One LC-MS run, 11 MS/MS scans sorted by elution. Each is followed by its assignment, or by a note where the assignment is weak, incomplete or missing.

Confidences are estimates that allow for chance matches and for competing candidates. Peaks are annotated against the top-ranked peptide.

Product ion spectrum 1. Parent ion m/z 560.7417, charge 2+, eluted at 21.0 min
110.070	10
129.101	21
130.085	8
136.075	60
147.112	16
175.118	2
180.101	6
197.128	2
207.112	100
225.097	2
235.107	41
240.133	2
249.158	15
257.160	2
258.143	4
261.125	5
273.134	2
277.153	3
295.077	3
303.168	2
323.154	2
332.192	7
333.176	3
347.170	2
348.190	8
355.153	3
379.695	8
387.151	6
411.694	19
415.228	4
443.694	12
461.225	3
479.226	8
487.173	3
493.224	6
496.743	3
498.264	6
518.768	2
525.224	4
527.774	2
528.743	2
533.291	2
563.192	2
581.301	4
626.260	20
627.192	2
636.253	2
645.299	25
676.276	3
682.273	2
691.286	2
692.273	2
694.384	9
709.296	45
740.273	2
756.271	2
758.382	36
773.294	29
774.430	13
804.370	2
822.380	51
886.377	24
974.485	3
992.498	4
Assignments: y1 147.112 | y3 332.192 | y5 626.260 | y6 773.294 | y6++ 387.151 | y7 886.377 | y7++ 443.694 | y8++ 525.224 | b2 235.107 | b3 348.190 | y1-H2O 129.101 | y1-NH3 130.085 | y2-H2O 257.160 | y2-NH3 258.143 | y6-CH4SO 709.296 | y6-NH3 756.271 | y6-CH4SO++ 355.153 | y7-CH4SO 822.380 | y7-CH4SO++ 411.694 | y8-CH4SO++ 493.224 | a2 207.112 | parent-CH4SO++ 528.743 | int. YL-CO 249.158 | int. LM(ox) 261.125 | int. YL 277.153 | int. M(diox)M 295.077 | imm. Y 136.075
Assignment: AYLM(ox)M(diox)MGQK
Estimated confidence: low, 55%
Next best: AYLM(ox)MM(diox)GQK, very low, 35%

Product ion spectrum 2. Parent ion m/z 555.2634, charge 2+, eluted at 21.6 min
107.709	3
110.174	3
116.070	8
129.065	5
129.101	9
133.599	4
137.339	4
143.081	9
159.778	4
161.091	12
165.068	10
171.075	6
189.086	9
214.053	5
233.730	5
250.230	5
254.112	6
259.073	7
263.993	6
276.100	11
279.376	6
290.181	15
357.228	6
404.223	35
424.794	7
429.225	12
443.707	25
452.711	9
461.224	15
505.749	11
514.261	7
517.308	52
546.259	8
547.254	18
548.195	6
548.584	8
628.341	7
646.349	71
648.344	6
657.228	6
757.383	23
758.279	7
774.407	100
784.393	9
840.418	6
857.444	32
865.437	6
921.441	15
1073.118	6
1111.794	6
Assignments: y2 290.181 | y3 404.223 | y4 517.308 | y5 646.349 | y6 774.407 | y7 921.441 | y7++ 461.224 | b2 189.086 | y5-H2O 628.341 | y6-NH3 757.383 | y7-CH4SO 857.444 | y7-CH4SO++ 429.225 | y7-NH3++ 452.711 | b2-H2O 171.075 | a2 161.091 | parent-H2O++ 546.259 | int. M(ox)Q 276.100
Assignment: STM(ox)QELNSR(me2)
Estimated confidence: fairly high, 90%
PTMs: oxidation on M3 and dimethylation on R9 | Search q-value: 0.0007

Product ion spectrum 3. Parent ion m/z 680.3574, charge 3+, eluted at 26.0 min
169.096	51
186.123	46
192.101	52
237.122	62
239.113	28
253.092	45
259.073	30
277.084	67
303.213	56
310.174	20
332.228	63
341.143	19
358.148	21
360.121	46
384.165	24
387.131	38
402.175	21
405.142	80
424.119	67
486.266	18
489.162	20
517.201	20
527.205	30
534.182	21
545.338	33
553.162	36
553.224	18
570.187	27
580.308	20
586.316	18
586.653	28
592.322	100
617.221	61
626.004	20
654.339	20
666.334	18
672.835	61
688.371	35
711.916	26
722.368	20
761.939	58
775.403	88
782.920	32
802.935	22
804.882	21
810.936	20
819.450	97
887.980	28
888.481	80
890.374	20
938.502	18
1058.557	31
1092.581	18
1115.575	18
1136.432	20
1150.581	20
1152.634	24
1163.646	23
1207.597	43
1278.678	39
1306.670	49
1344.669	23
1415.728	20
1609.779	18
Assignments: y2 332.228 | y5 545.338 | y10 1152.634 | y13++ 761.939 | y14++ 819.450 | y15++ 887.980 | y15+++ 592.322 | y16++ 938.502 | y16+++ 626.004 | b3 402.175 | b4 517.201 | b11++ 666.334 | b14++ 804.882 | y1-H2O 186.123 | y14-NH3++ 810.936 | b3-H2O 384.165 | a2 237.122 | int. DTIR 486.266
Assignment: YTHDTIRPLSFYGGVKK(cam)
Estimated confidence: low, 55%
Next best: YTHDTIRPLSFYGGVK(cam)K, very low, 20%

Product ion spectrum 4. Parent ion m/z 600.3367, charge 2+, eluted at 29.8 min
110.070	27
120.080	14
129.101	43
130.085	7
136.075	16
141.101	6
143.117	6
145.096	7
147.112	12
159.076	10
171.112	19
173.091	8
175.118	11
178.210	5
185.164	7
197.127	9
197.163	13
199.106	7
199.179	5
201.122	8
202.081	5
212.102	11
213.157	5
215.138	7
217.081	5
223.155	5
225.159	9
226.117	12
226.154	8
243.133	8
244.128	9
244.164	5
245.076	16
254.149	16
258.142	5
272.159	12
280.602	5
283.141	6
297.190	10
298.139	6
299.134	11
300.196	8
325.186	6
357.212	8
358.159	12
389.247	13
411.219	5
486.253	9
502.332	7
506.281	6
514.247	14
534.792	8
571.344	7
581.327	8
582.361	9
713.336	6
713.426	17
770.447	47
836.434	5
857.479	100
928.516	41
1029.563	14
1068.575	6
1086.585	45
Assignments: y3 389.247 | y4 502.332 | y6 713.426 | y7 770.447 | y8 857.479 | y9 928.516 | y10 1029.563 | y11 1086.585 | b2 171.112 | b3 272.159 | y5-NH3 582.361 | y10-H2O++ 506.281 | y11-H2O 1068.575 | y11-H2O++ 534.792 | b3-H2O 254.149 | b4-H2O 325.186 | a2 143.117 | a3 244.164 | int. TA-CO 145.096 | int. GT 159.076 | int. TA 173.091 | int. IS 201.122 | int. NP 212.102
Assignment: IGTASGNPISVR(me2)
Estimated confidence: low, 55%

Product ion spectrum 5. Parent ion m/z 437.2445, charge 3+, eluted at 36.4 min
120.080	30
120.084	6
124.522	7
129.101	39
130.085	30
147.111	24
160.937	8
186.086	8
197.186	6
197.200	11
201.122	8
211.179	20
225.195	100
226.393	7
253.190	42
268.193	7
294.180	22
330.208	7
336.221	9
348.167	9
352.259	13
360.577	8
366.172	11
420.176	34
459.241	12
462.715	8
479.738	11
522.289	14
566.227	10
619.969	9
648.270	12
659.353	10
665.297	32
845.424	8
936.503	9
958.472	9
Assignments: y1 147.111 | y2 294.180 | y4 522.289 | y5 659.353 | y8 958.472 | y8++ 479.738 | b2 253.190 | b3 352.259 | b8++ 459.241 | y1-H2O 129.101 | y1-NH3 130.085 | a2 225.195 | int. NA 186.086 | int. HEV-H2O 348.167 | int. HEV 366.172 | imm. F 120.080
Assignment: (+26)-ILVNANHEVFK
Estimated confidence: fairly high, 85%
PTMs: an acetaldehyde adduct on the N-terminus | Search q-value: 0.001

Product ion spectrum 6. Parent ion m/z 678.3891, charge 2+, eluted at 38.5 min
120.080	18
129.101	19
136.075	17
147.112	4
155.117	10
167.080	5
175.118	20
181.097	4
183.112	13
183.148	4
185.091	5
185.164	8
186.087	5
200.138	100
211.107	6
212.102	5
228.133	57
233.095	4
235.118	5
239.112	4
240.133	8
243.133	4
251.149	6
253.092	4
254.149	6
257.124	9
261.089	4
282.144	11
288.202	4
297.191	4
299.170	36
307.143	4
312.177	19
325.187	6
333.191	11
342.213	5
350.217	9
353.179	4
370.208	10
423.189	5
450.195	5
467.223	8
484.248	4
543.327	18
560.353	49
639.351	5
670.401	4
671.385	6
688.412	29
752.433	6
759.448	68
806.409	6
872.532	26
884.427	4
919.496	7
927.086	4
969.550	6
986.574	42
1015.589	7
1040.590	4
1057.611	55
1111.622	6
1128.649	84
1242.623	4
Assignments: y2 350.217 | y4 560.353 | y5 688.412 | y6 759.448 | y7 872.532 | y8 986.574 | y9 1057.611 | y10 1128.649 | b2 228.133 | b3 299.170 | b4 370.208 | b5 484.248 | y2-NH3 333.191 | y4-NH3 543.327 | y5-NH3 671.385 | y8-NH3 969.550 | y9-NH3 1040.590 | y10-NH3 1111.622 | b2-NH3 211.107 | b3-NH3 282.144 | b4-NH3 353.179 | b5-NH3 467.223 | a2 200.138 | a4 342.213 | int. AN 186.087 | int. AAN 257.124 | imm. F 120.080
Assignment: NIAANLAQPIFR(me2)
Estimated confidence: very low, 25%

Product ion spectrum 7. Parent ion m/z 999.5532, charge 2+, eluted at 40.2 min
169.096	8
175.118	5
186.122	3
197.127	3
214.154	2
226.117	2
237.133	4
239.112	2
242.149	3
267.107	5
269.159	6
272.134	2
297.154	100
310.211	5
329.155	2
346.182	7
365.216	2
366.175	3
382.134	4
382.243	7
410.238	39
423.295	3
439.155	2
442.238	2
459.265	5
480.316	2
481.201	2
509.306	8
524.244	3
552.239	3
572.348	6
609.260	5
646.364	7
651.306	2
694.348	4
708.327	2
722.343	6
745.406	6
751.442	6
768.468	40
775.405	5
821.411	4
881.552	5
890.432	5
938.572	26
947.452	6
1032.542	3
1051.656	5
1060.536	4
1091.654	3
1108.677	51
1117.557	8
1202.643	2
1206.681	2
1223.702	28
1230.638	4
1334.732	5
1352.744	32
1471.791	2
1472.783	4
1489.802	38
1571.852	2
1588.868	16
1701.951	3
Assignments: y1 175.118 | y3 346.182 | y4 459.265 | y5 572.348 | y7 768.468 | y8 881.552 | y9 938.572 | y10 1051.656 | y11 1108.677 | y12 1223.702 | y13 1352.744 | y14 1489.802 | y14++ 745.406 | y15 1588.868 | y16 1701.951 | b2 169.096 | b3 297.154 | b4 410.238 | b5 509.306 | b6 646.364 | b7 775.405 | b8 890.432 | b9 947.452 | b10 1060.536 | b11 1117.557 | b12 1230.638 | y2-NH3 272.134 | y3-NH3 329.155 | y4-NH3 442.238 | y7-NH3 751.442 | y11-NH3 1091.654 | y12-NH3 1206.681 | y13-H2O 1334.732 | y14-H2O 1471.791 | y14-NH3 1472.783 | y15-NH3 1571.852 | a3 269.159 | a4 382.243 | a10 1032.542 | a12 1202.643 | int. PV 197.127 | int. QI-CO 214.154 | int. VH 237.133 | int. HE-CO 239.112 | int. QI 242.149 | int. HE 267.107 | int. IPV 310.211 | int. VHE 366.175 | int. HED 382.134 | int. IPVL 423.295 | int. HEDG 439.155 | int. PVLLG 480.316 | int. VHED 481.201
Assignment: (+26)-AAQIVHEDGIGIPVLLGNR
Estimated confidence: fairly high, 90%
PTMs: an acetaldehyde adduct on the N-terminus | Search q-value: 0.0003

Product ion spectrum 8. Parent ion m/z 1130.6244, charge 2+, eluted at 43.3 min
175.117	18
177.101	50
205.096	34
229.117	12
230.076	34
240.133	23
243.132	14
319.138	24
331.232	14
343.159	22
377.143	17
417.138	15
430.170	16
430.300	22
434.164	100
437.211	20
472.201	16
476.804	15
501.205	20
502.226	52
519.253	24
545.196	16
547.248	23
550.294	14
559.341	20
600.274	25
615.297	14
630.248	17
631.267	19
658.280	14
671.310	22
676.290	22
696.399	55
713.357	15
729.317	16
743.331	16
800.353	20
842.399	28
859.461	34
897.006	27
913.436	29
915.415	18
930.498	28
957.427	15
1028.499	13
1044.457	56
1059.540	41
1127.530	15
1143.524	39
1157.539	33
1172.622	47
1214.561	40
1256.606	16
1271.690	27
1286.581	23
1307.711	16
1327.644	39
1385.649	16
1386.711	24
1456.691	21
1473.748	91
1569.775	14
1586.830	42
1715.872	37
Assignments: none
Assignment: no confident match

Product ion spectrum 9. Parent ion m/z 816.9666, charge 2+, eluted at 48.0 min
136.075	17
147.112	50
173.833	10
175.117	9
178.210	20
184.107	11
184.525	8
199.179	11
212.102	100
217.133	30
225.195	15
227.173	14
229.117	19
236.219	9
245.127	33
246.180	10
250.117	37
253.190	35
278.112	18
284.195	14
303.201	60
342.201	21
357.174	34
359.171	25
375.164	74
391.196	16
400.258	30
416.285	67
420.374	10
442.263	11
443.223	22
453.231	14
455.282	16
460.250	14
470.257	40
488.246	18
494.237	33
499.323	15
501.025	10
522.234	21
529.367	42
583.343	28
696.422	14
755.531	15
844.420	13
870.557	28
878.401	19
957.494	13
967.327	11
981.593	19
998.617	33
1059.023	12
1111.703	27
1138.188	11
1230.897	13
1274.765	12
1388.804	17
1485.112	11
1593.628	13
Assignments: y1 147.112 | y2 246.180 | y3 303.201 | y4 416.285 | y5 529.367 | y7 755.531 | y8 870.557 | y9 998.617 | y10 1111.703 | y11 1274.765 | y12 1388.804 | b2 245.127 | b3 359.171 | b4 522.234 | b7 878.401 | y9-NH3 981.593 | a2 217.133 | a4 494.237 | int. ILG 284.195 | int. DLI 342.201 | int. IQD 357.174 | int. PNY 375.164 | int. NYI 391.196 | int. DLII 455.282 | int. IQDL 470.257 | int. PNYI 488.246 | imm. Y 136.075
Assignment: FPNYIQDLIILGVK
Estimated confidence: high, 99%
PTMs: none | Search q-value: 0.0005 | Cleavage: one end was not made by the enzyme

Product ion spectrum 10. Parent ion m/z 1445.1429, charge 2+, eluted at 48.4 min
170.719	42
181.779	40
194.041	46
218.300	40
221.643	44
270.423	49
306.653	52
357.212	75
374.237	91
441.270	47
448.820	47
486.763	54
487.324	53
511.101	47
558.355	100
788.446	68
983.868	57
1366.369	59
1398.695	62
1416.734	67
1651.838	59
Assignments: y3 374.237 | y4 487.324 | y5 558.355 | y7 788.446 | y13 1416.734 | y3-NH3 357.212
Assignment: SGQSSEGNN(deam)M(ox)ETYASDIAELTEALNLK
Estimated confidence: very low, 25%
Next best: SGQSSEGN(deam)NM(ox)ETYASDIAELTEALNLK, very low, 25%; SGQ(deam)SSEGNNM(ox)ETYASDIAELTEALNLK, very low, 5%

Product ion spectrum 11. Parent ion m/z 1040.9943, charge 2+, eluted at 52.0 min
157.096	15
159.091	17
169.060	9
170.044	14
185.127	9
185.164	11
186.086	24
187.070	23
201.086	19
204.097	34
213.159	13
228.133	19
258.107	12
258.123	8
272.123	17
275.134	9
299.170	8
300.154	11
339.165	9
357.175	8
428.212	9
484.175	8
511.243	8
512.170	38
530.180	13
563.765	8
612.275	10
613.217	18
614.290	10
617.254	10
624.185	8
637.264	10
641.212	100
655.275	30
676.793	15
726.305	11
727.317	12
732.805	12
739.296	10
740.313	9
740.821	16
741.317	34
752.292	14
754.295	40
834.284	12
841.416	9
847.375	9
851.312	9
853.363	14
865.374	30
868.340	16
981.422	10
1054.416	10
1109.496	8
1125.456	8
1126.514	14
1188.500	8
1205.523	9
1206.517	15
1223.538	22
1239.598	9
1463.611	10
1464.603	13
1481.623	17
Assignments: none
Assignment: no reliable match

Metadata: The sample analysed here came from Flavobacterium johnsoniae UW101. Recorded for this sample: strain: UW101; material: soluble fraction; extract: SDS-PAGE gel bands, trypsin digest. Peptides were produced with trypsin as the protease. Instrument: Orbitrap Fusion Lumos.